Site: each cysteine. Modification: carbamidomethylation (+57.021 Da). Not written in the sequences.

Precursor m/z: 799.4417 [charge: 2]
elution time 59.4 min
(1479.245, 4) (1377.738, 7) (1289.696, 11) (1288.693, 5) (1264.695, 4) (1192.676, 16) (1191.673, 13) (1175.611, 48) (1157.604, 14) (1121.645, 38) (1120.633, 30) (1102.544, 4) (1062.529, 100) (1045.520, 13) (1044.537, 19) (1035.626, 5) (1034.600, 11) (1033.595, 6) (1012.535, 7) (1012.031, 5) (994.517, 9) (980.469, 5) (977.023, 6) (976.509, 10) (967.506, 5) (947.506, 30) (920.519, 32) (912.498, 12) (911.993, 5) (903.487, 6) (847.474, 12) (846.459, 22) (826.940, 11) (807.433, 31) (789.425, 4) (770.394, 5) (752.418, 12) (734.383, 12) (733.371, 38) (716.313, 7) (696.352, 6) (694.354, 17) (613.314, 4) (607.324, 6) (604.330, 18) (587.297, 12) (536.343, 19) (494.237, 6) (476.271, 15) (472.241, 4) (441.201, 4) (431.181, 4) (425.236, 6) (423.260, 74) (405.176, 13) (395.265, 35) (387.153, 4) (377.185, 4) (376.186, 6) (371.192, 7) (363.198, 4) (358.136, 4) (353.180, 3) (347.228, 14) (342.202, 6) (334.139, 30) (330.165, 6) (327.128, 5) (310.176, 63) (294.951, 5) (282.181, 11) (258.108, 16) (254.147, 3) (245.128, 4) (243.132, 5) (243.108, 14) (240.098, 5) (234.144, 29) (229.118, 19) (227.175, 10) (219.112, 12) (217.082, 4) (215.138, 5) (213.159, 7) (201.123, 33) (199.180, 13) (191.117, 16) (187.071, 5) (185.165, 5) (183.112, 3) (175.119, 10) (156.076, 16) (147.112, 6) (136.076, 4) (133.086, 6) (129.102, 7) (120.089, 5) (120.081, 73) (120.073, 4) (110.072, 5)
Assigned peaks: 147.112 (y1), 234.144 (y2), 347.228 (y3), 476.271 (y4), 604.330 (y5), 733.371 (y6), 846.459 (y7), 947.506 (y8), 1062.529 (y9), 1175.611 (y10), 1288.693 (y11), 310.176 (b3), 423.260 (b4), 536.343 (b5), 752.418 (b7), 129.102 (y1-H2O), 587.297 (y5-NH3), 1157.604 (y10-H2O), 183.112 (a2), 282.181 (a3), 395.265 (a4), 185.165 (int(VL-CO)), 199.180 (int(LL-CO)), 201.123 (int(IS)), 213.159 (int(VL)), 215.138 (int(TL)), 217.082 (int(DT)), 227.175 (int(LL)), 229.118 (int(LD)), 240.098 (int(EQ-H2O)), 243.132 (int(LE)), 258.108 (int(EQ)), 330.165 (int(LDT)), 342.202 (int(LLD)), 353.180 (int(LEQ-H2O)), 371.192 (int(LEQ)), 387.153 (int(EQE)), 472.241 (int(TLEQ))
Possible sequences:
1. (-17.03)-QVVLLDTLEQEISK (almost certain)
Mods: cyclisation to pyroglutamate on the N-terminus
Formula: C71H120N16O25
Precursor mass error: +4.9 ppm
Matched intensity: 52%
Cleavages seen: 11 of 13
Measured neutral mass: 1596.869 Da
Order taken from the database: Q1-V3

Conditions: Sample: Homo sapiens. Fragmentation mode: HCD.